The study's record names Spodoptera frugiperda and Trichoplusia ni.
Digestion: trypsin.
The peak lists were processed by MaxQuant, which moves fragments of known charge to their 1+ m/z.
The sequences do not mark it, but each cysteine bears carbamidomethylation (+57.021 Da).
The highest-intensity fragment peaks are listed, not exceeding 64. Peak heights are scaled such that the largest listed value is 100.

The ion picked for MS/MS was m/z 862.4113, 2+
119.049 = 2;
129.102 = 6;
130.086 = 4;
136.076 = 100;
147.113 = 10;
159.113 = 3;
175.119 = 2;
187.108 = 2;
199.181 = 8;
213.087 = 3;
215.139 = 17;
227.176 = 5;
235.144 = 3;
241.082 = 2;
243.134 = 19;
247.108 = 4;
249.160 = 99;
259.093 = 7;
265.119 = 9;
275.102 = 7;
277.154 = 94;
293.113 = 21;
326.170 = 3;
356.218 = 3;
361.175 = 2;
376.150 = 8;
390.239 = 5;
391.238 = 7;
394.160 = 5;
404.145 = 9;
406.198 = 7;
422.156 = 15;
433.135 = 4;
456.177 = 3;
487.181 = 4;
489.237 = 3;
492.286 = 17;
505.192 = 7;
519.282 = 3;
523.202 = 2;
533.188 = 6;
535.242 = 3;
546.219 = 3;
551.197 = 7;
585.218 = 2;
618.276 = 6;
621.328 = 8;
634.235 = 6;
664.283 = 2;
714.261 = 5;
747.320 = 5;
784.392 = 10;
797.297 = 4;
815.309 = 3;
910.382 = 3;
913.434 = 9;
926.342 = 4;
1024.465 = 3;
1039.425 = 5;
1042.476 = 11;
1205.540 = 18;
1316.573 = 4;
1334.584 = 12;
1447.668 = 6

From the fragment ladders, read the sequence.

Precursor: m/z 862.4113; charge: 2+; neutral mass: 1722.808 Da.

From a start of water plus a proton (19.018), the y ions read from the C-terminal end:
y1 147.113: +128.095 = K
y3 391.238: +244.125 = a gap consistent with F + P, or L/I + M
y4 492.286: +101.048 = T
y5 621.328: +129.042 = E
y6 784.392: +163.064 = Y
y7 913.434: +129.042 = E
y8 1042.476: +129.042 = E
y9 1205.540: +163.064 = Y
y10 1334.584: +129.044 = E
y11 1447.668: +113.084 = L/I
Remaining mass between the last y ion and MH+: 276.15 = a gap consistent with L/I + Y

For the b series, read from the N-terminus and start from a proton (1.007):
b2 277.154: +276.147 = a gap consistent with L/I + Y
b3 390.239: +113.085 = L/I
b4 519.282: +129.043 = E

Reading, N- to C-terminus: [276.147]LEYEEYET[244.125]K (unresolved stretches are given as masses). I and L are not distinguished.

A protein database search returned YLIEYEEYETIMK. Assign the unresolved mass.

YL accounts for the 276.147 gap (calc. 276.147).
IM accounts for the 244.125 gap (calc. 244.125).
Total: 1722.806 Da calculated, 1722.808 Da from the precursor.

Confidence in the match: 99%
Labelled peaks:
y1-H2O: 129.102
y1-NH3: 130.086
imm. Y: 136.076
y1: 147.113
int(LI-CO): 199.181
int(TI): 215.139
int(LI): 227.176
int(EE-H2O): 241.082
int(IE): 243.134
a2: 249.160
int(EE): 259.093
int(EY-CO): 265.119
int(EY-H2O): 275.102
b2: 277.154
int(EY): 293.113
int(LIE): 356.218
int(YET-H2O): 376.150
b3: 390.239
y3: 391.238
int(YET): 394.160
int(EYE-H2O): 404.145
int(IEY): 406.198
int(EYE): 422.156
y4: 492.286
b4: 519.282
int(EYET): 523.202
int(IEYE): 535.242
int(EYEE): 551.197
int(YEEY): 585.218
y5: 621.328
y6: 784.392
y7: 913.434
y8-H2O: 1024.465
y8: 1042.476
y9: 1205.540
y10-H2O: 1316.573
y10: 1334.584
y11: 1447.668